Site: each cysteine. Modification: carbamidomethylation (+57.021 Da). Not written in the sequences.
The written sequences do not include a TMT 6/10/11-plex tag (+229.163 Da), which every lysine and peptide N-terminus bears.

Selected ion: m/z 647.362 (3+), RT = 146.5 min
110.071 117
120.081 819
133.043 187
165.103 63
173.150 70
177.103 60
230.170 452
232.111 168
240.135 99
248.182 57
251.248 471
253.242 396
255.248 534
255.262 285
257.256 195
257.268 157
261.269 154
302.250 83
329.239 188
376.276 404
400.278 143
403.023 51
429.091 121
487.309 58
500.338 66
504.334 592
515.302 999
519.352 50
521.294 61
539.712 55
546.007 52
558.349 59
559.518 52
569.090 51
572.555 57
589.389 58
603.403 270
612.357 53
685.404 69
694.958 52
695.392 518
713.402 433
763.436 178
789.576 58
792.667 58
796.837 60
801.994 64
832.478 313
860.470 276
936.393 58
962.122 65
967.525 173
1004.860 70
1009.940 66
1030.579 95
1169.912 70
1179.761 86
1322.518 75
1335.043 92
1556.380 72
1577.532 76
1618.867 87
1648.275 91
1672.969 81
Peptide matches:
1. VADPTFIGFCVQK, probability 0.99
Theoretical neutral mass: 1939.0643 Da
Bonds covered: 12 of 12
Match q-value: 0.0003
Neutral mass: 1939.064 Da
Order not shown by the fragments: none
Peak assignments:
515.302,b3+
120.081,imm(F)
504.334,y2+
695.392,b5-H2O+
230.170,whole tag
713.402,b5+
376.276,y1+
832.478,a6+
860.470,b6+
603.403,y3+
329.239,b1+
133.043,imm(C(cam))
763.436,y4+
967.525,y6+
400.278,b2+
1030.579,b8+
487.309,a3+
612.357,b4+

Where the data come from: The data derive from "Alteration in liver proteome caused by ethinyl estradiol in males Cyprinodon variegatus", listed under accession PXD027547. The sample material stems from Cyprinodon variegatus. Experimental condition: run type: fraction series; material: liver; sex: male; TMT mix: 5 ethinyl estradiol 100 ng/L pools and 5 solvent control (DMSO) pools; time: 7 days exposure. Digestion was done with trypsin. Analysis was carried out on LTQ Orbitrap Elite.